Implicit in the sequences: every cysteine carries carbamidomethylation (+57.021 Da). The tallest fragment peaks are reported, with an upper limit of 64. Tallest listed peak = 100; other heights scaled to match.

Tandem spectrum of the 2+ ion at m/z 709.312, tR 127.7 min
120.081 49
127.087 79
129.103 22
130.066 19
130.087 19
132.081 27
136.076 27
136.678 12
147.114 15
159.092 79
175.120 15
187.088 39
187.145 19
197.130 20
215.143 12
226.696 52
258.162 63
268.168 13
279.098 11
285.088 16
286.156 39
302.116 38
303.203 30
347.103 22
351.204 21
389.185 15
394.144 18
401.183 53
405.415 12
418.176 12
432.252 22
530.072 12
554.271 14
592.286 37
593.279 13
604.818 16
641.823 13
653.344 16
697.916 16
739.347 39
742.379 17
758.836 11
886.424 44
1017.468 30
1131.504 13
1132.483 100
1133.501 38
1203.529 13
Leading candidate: VWDMFFCEGVK (strong)
PTMs: only the fixed ones
Elemental formula: C66H92N14O17S2
Calculated mass: 1416.6206 Da
Explained intensity: 54%
Backbone bonds with an ion: 8 of 10
Peak identities:
120.081 49 immonium F
127.087 79 none
129.103 22 y1-H2O
130.066 19 none
130.087 19 y1-NH3
132.081 27 none
136.076 27 none
136.678 12 none
147.114 15 y1
159.092 79 immonium W
175.120 15 none
187.088 39 none
187.145 19 none
197.130 20 none
215.143 12 none
226.696 52 none
258.162 63 a2
268.168 13 none
279.098 11 none
285.088 16 none
286.156 39 b2
302.116 38 internal-WD
303.203 30 y3
347.103 22 internal-CEG
351.204 21 none
389.185 15 none
394.144 18 internal-DMF
401.183 53 b3
405.415 12 none
418.176 12 none
432.252 22 y4
530.072 12 none
554.271 14 none
592.286 37 y5
593.279 13 none
604.818 16 none
641.823 13 none
653.344 16 none
697.916 16 none
739.347 39 y6
742.379 17 none
758.836 11 none
886.424 44 y7
1017.468 30 y8
1131.504 13 none
1132.483 100 y9
1133.501 38 none
1203.529 13 none

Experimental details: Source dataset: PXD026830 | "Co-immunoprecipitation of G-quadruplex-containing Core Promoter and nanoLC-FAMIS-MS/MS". Sample source (organism): Homo sapiens. The digesting enzyme was trypsin. Precursors were fragmented using HCD; instrument: Orbitrap Exploris 480.